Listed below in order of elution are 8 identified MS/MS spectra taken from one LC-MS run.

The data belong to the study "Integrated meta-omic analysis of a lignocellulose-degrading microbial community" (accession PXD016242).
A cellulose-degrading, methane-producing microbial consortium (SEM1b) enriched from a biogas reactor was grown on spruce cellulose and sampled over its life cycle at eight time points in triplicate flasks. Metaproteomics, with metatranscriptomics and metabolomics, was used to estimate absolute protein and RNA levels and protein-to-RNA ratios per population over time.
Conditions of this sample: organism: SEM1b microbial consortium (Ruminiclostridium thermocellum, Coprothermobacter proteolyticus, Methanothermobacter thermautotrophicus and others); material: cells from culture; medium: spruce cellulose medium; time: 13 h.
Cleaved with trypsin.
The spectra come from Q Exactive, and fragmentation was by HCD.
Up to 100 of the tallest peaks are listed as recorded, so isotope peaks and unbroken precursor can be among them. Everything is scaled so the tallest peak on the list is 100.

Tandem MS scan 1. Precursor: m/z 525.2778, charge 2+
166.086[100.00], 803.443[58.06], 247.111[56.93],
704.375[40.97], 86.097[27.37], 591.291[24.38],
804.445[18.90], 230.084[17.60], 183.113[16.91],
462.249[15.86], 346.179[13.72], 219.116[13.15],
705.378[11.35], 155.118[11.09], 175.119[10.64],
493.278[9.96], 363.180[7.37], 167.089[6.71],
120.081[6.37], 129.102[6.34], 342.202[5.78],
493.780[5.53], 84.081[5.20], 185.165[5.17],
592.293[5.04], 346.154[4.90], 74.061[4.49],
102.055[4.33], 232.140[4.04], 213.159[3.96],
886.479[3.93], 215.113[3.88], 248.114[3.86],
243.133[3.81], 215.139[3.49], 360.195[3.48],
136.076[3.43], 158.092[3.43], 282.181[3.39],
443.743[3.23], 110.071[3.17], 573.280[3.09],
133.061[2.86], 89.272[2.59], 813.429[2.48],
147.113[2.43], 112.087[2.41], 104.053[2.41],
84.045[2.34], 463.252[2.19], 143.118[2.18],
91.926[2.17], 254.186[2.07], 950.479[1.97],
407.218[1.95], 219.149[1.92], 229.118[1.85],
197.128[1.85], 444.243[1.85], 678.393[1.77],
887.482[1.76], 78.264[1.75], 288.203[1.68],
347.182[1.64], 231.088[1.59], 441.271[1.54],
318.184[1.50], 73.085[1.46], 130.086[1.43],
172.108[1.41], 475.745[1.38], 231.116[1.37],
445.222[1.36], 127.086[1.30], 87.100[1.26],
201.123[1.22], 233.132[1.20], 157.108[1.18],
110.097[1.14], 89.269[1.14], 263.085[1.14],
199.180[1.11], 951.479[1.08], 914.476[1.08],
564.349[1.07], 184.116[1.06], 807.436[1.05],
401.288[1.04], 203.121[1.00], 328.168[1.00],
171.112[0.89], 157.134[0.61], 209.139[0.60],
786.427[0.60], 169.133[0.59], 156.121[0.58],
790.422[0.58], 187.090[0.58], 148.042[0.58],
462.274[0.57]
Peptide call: VM[+15.9949]VLEVMGR
Certainty: almost certain
Not ruled out: none
Monoisotopic mass: 1048.5409 Da
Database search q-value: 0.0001
Protein: 6-phosphofructokinase 1 (Phosphofructokinase 1)(Phosphohexokinase 1) (ATP-PFK) (COPRO5265_0860, B5Y8V1)
Fragment matches: 84.05: Imm-E-H2O, 86.10: Imm-L/I, 87.10: Imm-L/I M+1, 102.06: Imm-E, 104.05: Imm-M, 112.09: Imm-R-NH3, 157.11: y1-H2O, 158.09: y1-NH3, 175.12: y1, 183.11: b2-CH4SO, 184.12: b2-CH4SO M+1, 185.17: int(VL-CO), 201.12: int(EV-CO), 203.12: int(VM-CO), 213.16: int(VL), 215.11: y2-NH3, 215.14: int(LE-CO), 219.12: a2, 229.12: int(EV), 231.12: int(VM), 232.14: y2, 243.13: int(LE), 247.11: b2, 248.11: b2 M+1, 282.18: b3-CH4SO, 318.18: a3, 328.17: b3-H2O, 342.20: int(VLE), 346.15: y3-NH3, 346.18: b3, 347.18: b3 M+1, 360.20: int(M[+15.9949]VL), 363.18: y3, 441.27: int(VLEV), 443.74: y8-CH4SO^2, 444.24: y8-CH4SO^2 M+1, 445.22: y4-NH3, 462.25: y4, 463.25: y4 M+1, 475.75: y8^2, 493.28: precursor-CH4SO^2, 493.78: precursor-CH4SO^2 M+1, 573.28: y5-H2O, 591.29: y5, 592.29: y5 M+1, 704.38: y6, 705.38: y6 M+1, 803.44: y7, 804.45: y7 M+1, 886.48: y8-CH4SO, 887.48: y8-CH4SO M+1, 950.48: y8, 951.48: y8 M+1

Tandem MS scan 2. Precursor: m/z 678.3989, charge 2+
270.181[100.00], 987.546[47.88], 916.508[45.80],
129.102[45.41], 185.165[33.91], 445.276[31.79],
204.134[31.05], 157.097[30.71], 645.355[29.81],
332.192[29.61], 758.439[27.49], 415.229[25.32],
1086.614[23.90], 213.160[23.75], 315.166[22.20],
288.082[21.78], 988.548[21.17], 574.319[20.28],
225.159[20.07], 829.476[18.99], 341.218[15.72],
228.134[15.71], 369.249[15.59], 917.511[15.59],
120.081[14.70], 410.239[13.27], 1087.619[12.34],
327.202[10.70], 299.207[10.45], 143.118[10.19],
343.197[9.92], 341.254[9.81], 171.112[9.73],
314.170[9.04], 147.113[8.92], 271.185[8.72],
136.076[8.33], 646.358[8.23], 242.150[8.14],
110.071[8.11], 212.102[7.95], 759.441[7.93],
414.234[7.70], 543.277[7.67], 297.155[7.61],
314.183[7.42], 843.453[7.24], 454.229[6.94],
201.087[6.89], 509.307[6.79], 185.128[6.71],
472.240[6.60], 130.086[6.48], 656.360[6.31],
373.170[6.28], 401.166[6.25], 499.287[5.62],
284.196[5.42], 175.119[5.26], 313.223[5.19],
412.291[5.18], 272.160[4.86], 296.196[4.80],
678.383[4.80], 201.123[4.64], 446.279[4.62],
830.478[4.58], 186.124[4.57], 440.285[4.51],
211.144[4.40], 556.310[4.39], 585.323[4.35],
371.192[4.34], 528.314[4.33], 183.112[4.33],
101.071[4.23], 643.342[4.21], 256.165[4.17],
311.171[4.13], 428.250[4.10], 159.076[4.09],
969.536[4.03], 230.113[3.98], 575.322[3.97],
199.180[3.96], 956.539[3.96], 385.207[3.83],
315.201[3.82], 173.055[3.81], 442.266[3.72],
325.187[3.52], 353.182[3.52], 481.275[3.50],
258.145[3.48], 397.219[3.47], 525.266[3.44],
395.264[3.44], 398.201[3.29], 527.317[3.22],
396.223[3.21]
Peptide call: GVIVASALAELQGK
Certainty: almost certain
Not ruled out: none
Monoisotopic mass: 1354.7820 Da
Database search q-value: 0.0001
Protein: Alanine--glyoxylate aminotransferase 1 (COPRO5265_1352, B5Y5X4)
Fragment matches: 101.07: Imm-Q, 129.10: a2, 130.09: y1-NH3, 143.12: int(VA-CO), 147.11: y1, 157.10: b2, 159.08: int(AS), 171.11: int(VA), 185.13: int(AL), 185.17: int(VI-CO), 186.12: y2-H2O, 201.09: int(AE), 204.13: y2, 212.10: int(ASA-H2O), 213.16: int(VI), 230.11: int(ASA), 242.15: int(LQ), 256.17: int(ALA), 258.15: int(VAS), 270.18: b3, 271.19: b3 M+1, 272.16: int(SAL), 284.20: int(IVA), 314.17: int(LAE), 314.18: y3-H2O, 315.17: y3-NH3, 332.19: y3, 341.25: a4, 343.20: int(ASAL), 353.18: int(ELQ-H2O), 369.25: b4, 371.19: int(ELQ), 385.21: int(ALAE), 412.29: a5, 428.25: y4-NH3, 440.29: b5, 445.28: y4, 446.28: y4 M+1, 509.31: b6-H2O, 527.32: b6, 556.31: y5-H2O, 574.32: y5, 575.32: y5 M+1, 645.36: y6, 646.36: y6 M+1, 758.44: y7, 759.44: y7 M+1, 829.48: y8, 830.48: y8 M+1, 916.51: y9, 917.51: y9 M+1, 969.54: y10-H2O, 987.55: y10, 988.55: y10 M+1, 1086.61: y11, 1087.62: y11 M+1

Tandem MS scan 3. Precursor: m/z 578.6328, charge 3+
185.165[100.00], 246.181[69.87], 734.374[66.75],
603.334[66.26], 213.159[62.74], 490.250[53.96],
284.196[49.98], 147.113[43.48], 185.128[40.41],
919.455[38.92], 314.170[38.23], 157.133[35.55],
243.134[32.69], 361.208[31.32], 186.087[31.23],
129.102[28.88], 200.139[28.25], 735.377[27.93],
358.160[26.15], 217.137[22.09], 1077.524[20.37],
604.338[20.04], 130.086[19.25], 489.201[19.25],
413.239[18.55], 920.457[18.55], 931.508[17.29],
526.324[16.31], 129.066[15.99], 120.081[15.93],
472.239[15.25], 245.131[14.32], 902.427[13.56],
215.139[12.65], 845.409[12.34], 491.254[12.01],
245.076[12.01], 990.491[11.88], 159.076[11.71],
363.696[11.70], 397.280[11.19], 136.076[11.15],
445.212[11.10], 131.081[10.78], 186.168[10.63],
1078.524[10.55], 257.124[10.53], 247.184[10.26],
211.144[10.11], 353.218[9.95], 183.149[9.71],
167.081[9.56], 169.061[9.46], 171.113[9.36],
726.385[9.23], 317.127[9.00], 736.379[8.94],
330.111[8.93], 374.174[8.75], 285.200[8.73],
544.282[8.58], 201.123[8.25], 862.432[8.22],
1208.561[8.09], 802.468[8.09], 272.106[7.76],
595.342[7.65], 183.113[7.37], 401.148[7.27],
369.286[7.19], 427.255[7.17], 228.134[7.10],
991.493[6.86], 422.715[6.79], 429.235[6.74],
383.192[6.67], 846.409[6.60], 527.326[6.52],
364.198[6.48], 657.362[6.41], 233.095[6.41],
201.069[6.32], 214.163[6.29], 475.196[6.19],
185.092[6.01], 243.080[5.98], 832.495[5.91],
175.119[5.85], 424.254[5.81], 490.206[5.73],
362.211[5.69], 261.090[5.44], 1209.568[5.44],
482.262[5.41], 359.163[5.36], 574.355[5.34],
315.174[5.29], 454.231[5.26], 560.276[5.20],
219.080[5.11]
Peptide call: IVALEMSAGQMIEDVK
Certainty: almost certain
Not ruled out: none
Monoisotopic mass: 1732.8739 Da
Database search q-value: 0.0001
Protein: Ketoisovalerate oxidoreductase subunit VorB (VOR) (2-oxoisovalerate oxidoreductase beta chain) (2-oxoisovalerate ferredoxinreductase subunit beta) (COPRO5265_0785, B5Y8N5)
Fragment matches: 129.07: int(AG), 129.10: y1-H2O, 130.09: y1-NH3, 131.08: int(SA-CO), 147.11: y1, 157.13: int(AL-CO), 159.08: int(SA), 171.11: int(VA), 185.13: int(AL), 185.17: a2, 186.09: int(GQ), 186.17: a2 M+1, 201.07: int(MS-H2O), 213.16: b2, 214.16: b2 M+1, 215.14: int(LE-CO), 217.14: int(MI-CO), 219.08: int(MS), 233.10: int(EM-CO), 243.08: int(EM-H2O), 243.13: int(LE), 245.08: int(ED), 245.13: int(MI), 246.18: y2, 247.18: y2 M+1, 257.12: int(AGQ), 261.09: int(EM), 284.20: b3, 285.20: b3 M+1, 314.17: int(ALE), 315.17: int(ALE) M+1, 317.13: int(GQM), 358.16: int(IED), 359.16: int(IED) M+1, 361.21: y3, 362.21: y3 M+1, 369.29: a4, 374.17: int(LEM), 397.28: b4, 413.24: int(VALE), 422.72: y7-H2O^2, 445.21: int(ALEM), 472.24: y4-H2O, 489.20: int(MIED), 490.21: int(MIED) M+1, 490.25: y4, 491.25: y4 M+1, 526.32: b5, 527.33: b5 M+1, 603.33: y5, 604.34: y5 M+1, 657.36: b6, 726.39: b7-H2O, 734.37: y6, 735.38: y6 M+1, 736.38: y6 M+2, 845.41: y7-NH3, 846.41: y7-NH3 M+1, 862.43: y7, 902.43: y8-NH3, 919.46: y8, 920.46: y8 M+1, 990.49: y9, 991.49: y9 M+1, 1077.52: y10, 1078.52: y10 M+1, 1208.56: y11, 1209.57: y11 M+1

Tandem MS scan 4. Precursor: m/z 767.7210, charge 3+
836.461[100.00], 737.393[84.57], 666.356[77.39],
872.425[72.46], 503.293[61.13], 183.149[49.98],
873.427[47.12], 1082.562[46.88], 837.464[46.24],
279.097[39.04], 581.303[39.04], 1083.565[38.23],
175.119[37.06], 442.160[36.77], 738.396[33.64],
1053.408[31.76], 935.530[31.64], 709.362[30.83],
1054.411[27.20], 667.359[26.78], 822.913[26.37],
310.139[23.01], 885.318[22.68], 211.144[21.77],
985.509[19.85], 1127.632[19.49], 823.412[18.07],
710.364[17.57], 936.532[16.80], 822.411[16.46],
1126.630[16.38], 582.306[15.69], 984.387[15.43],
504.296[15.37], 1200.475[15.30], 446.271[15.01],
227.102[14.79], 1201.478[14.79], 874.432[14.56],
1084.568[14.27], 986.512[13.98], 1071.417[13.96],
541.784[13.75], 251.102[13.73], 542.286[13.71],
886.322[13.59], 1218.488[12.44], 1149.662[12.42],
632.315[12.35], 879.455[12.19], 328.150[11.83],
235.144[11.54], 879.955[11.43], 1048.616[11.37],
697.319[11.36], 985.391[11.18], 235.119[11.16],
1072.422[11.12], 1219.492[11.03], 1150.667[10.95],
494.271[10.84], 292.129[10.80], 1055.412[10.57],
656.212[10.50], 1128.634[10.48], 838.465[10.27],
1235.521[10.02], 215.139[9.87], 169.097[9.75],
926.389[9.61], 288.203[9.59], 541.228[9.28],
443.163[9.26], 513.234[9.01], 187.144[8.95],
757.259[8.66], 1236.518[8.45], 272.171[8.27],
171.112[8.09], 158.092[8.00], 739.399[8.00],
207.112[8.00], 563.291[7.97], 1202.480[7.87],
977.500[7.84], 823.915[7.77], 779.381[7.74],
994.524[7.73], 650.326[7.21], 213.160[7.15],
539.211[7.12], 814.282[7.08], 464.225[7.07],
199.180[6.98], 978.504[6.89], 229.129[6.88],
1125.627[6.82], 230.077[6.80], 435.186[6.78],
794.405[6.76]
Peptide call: YDYVGVDNPETLVVAYGTVAR
Certainty: almost certain
Not ruled out: none
Monoisotopic mass: 2300.1325 Da
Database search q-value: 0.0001
Protein: Ketoisovalerate oxidoreductase subunit VorB (VOR) (2-oxoisovalerate oxidoreductase beta chain) (2-oxoisovalerate ferredoxinreductase subunit beta) (COPRO5265_0785, B5Y8N5)
Fragment matches: 158.09: y1-NH3, 175.12: y1, 229.13: y2-NH3, 251.10: a2, 279.10: b2, 292.13: int(AYG), 310.14: int(PET-H2O), 328.15: int(PET), 435.19: int(DYVG), 442.16: b3, 443.16: b3 M+1, 446.27: y4, 503.29: y5, 504.30: y5 M+1, 513.23: a4, 541.23: b4, 666.36: y6, 667.36: y6 M+1, 697.32: b6, 737.39: y7, 738.40: y7 M+1, 739.40: y7 M+2, 794.41: y15-NH3^2, 836.46: y8, 837.46: y8 M+1, 838.47: y8 M+2, 926.39: b8, 935.53: y9, 936.53: y9 M+1, 1048.62: y10, 1149.66: y11, 1150.67: y11 M+1, 1235.52: b11-H2O, 1236.52: b11-H2O M+1

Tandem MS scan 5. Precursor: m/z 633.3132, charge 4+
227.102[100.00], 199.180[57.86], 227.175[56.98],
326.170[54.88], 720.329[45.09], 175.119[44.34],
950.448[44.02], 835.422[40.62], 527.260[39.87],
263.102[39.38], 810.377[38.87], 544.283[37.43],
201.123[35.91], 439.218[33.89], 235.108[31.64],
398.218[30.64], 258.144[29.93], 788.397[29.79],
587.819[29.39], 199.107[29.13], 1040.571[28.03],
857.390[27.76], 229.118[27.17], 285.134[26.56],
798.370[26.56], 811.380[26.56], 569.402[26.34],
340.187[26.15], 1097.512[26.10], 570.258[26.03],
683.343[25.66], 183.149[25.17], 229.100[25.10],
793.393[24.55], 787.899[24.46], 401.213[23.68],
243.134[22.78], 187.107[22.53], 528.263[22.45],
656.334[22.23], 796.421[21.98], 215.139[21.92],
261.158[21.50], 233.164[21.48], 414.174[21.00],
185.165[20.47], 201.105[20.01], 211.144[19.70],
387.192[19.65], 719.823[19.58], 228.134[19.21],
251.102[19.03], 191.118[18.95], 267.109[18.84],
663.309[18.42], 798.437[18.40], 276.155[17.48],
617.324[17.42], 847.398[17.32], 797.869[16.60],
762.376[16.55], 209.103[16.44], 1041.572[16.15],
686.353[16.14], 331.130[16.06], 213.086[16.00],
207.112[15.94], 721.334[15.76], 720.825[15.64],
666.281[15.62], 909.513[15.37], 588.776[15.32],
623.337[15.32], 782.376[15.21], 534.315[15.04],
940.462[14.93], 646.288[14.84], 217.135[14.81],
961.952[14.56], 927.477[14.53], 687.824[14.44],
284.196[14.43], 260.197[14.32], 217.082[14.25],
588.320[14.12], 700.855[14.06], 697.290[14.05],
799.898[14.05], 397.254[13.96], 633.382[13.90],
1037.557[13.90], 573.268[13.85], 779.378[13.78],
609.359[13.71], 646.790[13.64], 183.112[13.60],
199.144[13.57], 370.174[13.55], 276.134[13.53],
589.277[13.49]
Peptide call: AVLPEVPMVGVFDTAFHATM[+15.9949]PER
Certainty: highly likely
Not ruled out: none
Monoisotopic mass: 2529.2396 Da
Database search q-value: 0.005
Protein: Acetate kinase (ackA, B5Y7W0)
Fragment matches: 175.12: y1, 284.20: b3, 401.21: y3, 588.78: y10^2, 589.28: y10^2 M+1, 609.36: b6, 646.29: y11^2, 646.79: y11^2 M+1, 656.33: y6-CH4SO, 687.82: y12-CH4SO^2, 719.82: y12^2, 720.33: y6, 721.33: y6 M+1, 793.39: y7-CH4SO, 797.87: y14^2, 798.37: y14^2 M+1, 847.40: y15^2, 857.39: y7, 940.46: y8-CH4SO

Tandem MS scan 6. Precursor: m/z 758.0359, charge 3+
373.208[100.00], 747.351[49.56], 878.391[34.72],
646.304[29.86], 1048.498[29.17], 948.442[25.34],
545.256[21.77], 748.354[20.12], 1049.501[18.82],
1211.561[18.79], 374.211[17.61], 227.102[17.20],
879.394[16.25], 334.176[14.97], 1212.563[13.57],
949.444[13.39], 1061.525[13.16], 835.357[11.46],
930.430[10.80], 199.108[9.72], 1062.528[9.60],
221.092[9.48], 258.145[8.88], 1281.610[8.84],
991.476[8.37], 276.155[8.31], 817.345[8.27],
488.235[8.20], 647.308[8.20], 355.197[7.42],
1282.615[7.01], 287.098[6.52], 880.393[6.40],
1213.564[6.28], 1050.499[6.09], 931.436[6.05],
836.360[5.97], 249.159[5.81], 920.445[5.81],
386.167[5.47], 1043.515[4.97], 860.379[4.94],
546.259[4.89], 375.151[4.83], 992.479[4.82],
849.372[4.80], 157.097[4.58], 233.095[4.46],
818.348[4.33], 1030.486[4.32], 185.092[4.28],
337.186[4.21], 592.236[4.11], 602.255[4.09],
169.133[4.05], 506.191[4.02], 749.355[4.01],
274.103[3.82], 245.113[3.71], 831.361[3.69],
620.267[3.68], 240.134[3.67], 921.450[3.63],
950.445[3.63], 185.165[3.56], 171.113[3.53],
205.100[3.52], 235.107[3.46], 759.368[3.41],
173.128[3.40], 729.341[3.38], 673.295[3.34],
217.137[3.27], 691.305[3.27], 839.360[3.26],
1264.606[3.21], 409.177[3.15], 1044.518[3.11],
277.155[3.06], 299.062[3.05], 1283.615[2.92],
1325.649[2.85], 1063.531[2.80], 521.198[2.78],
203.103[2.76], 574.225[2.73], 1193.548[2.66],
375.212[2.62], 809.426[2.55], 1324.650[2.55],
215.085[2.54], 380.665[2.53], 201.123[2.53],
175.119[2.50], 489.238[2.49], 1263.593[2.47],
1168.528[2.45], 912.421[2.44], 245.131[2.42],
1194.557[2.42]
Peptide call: VGGGDSFASGLIYGLMTTGDPEK
Certainty: almost certain
Not ruled out: none
Monoisotopic mass: 2271.0729 Da
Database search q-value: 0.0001
Protein: PfkB domain protein (Cst_c08190, L7VMX6)
Fragment matches: 157.10: b2, 171.11: int(GL), 185.09: int(TT-H2O), 199.11: int(PE-CO), 203.10: int(TT), 205.10: int(MT-CO), 215.09: int(MT-H2O), 217.14: int(LM-CO), 221.09: int(YG), 227.10: int(PE), 233.10: int(MT), 235.11: int(SF), 245.13: int(LM), 249.16: int(IY-CO), 258.15: y2-H2O, 274.10: int(TGD), 276.16: y2, 277.16: int(IY), 287.10: int(GGGD), 334.18: int(IYG), 355.20: y3-H2O, 373.21: y3, 374.21: y3 M+1, 375.15: int(TTGD), 375.21: y3 M+2, 386.17: b5, 488.24: y4, 489.24: y4 M+1, 545.26: y5, 546.26: y5 M+1, 602.26: b7-H2O, 620.27: b7, 646.30: y6, 647.31: y6 M+1, 673.30: b8-H2O, 691.31: b8, 729.34: y7-H2O, 747.35: y7, 748.35: y7 M+1, 749.36: y7 M+2, 817.35: b10-H2O, 818.35: b10-H2O M+1, 835.36: b10, 836.36: b10 M+1, 860.38: y8-H2O, 878.39: y8, 879.39: y8 M+1, 880.39: y8 M+2, 920.45: a11, 921.45: a11 M+1, 930.43: b11-H2O, 931.44: b11-H2O M+1, 948.44: b11, 949.44: b11 M+1, 950.45: b11 M+2, 991.48: y9, 992.48: y9 M+1, 1030.49: y10-H2O, 1043.52: b12-H2O, 1044.52: b12-H2O M+1, 1048.50: y10, 1049.50: y10 M+1, 1050.50: y10 M+2, 1061.53: b12, 1062.53: b12 M+1, 1063.53: b12 M+2, 1193.55: y11-H2O, 1194.56: y11-H2O M+1, 1211.56: y11, 1212.56: y11 M+1, 1213.56: y11 M+2, 1263.59: b14-H2O, 1264.61: b14-H2O M+1, 1281.61: b14, 1282.62: b14 M+1, 1283.62: b14 M+2, 1324.65: y12, 1325.65: y12 M+1

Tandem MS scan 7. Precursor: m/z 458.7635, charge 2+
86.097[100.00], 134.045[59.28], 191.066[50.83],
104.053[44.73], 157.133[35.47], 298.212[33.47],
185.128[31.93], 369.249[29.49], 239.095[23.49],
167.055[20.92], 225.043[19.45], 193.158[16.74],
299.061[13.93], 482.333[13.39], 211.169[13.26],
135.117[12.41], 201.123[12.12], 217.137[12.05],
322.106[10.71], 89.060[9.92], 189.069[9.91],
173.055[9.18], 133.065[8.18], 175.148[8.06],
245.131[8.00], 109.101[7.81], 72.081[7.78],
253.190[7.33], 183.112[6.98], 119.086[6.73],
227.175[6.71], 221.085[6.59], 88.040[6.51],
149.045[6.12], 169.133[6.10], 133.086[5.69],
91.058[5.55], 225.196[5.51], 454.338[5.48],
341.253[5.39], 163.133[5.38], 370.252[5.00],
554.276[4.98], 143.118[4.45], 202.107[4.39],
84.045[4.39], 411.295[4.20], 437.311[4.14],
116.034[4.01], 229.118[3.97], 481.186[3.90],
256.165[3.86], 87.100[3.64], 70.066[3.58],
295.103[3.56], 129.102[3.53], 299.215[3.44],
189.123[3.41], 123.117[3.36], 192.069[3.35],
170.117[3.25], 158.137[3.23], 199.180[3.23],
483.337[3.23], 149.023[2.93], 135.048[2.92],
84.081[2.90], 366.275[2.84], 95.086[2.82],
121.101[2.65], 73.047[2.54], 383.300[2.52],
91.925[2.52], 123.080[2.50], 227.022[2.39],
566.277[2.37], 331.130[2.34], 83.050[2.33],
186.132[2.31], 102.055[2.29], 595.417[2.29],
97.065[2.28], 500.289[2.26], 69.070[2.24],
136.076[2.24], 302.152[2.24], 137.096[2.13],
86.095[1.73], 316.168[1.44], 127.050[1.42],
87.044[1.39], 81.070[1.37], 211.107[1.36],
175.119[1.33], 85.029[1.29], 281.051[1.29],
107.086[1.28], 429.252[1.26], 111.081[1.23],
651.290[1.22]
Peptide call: AILALLMGD
Certainty: almost certain
Not ruled out: none
Monoisotopic mass: 915.5099 Da
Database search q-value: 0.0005
Protein: Ornithine carbamoyltransferase (argF, B5Y9F2)
Fragment matches: 86.10: Imm-L/I, 87.10: Imm-L/I M+1, 88.04: Imm-D, 104.05: Imm-M, 116.03: y1-H2O, 134.05: y1, 135.05: y1 M+1, 157.13: a2, 158.14: a2 M+1, 173.06: y2-H2O, 185.13: b2, 186.13: b2 M+1, 189.07: int(MG), 191.07: y2, 192.07: y2 M+1, 199.18: int(IL-CO), 217.14: int(LM-CO), 227.18: int(IL), 245.13: int(LM), 298.21: b3, 299.22: b3 M+1, 302.15: int(LMG), 322.11: y3, 341.25: a4, 369.25: b4, 370.25: b4 M+1, 411.30: int(ILAL), 429.25: int(ALLM), 454.34: a5, 482.33: b5, 483.34: b5 M+1, 595.42: b6

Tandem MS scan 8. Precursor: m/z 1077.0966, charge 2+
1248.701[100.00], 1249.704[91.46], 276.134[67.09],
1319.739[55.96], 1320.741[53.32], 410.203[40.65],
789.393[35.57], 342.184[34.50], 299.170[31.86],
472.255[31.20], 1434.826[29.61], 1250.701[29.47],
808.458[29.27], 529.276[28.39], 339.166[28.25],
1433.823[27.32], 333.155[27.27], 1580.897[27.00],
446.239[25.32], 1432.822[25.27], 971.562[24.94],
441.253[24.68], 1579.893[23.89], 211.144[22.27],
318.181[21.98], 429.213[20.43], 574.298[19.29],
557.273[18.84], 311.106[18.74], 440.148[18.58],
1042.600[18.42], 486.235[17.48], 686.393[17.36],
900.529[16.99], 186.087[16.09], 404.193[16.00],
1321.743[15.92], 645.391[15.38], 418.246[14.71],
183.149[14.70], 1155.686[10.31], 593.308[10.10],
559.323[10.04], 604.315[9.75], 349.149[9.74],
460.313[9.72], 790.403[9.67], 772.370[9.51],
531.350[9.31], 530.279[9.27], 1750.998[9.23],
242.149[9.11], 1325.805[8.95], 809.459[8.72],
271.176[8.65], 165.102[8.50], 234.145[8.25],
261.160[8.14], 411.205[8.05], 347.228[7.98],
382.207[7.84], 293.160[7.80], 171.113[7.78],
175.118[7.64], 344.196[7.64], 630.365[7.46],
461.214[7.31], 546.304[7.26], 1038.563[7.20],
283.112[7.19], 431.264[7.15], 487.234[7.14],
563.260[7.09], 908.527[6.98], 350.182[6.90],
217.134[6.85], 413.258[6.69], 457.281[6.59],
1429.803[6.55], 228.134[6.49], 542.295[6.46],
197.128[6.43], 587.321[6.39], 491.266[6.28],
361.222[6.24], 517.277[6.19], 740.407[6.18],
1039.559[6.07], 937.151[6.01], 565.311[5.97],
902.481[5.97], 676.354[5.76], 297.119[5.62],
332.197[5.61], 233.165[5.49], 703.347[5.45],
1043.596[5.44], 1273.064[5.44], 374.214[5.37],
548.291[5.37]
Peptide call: GAFQGLFLAPIMVYNALLSK
Certainty: almost certain
Not ruled out: none
Monoisotopic mass: 2152.1755 Da
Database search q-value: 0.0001
Protein: Aluminium resistance protein (COPRO5265_0827, B5Y8R9)
Fragment matches: 234.15: y2, 276.13: b3, 299.17: int(QGL), 318.18: int(GLF), 332.20: int(FLA), 333.16: int(FQG), 342.18: int(PIM), 347.23: y3, 349.15: int(YNA), 404.19: b4, 431.26: int(GLFL), 441.25: int(PIMV), 446.24: int(FQGL), 460.31: y4, 461.21: b5, 531.35: y5, 546.30: a6, 557.27: b6-NH3, 574.30: b6, 604.32: int(PIMVY), 645.39: y6, 808.46: y7, 809.46: y7 M+1, 1038.56: y9, 1039.56: y9 M+1, 1248.70: y11, 1249.70: y11 M+1, 1250.70: y11 M+2, 1319.74: y12, 1320.74: y12 M+1, 1321.74: y12 M+2, 1432.82: y13, 1433.82: y13 M+1, 1434.83: y13 M+2, 1579.89: y14, 1580.90: y14 M+1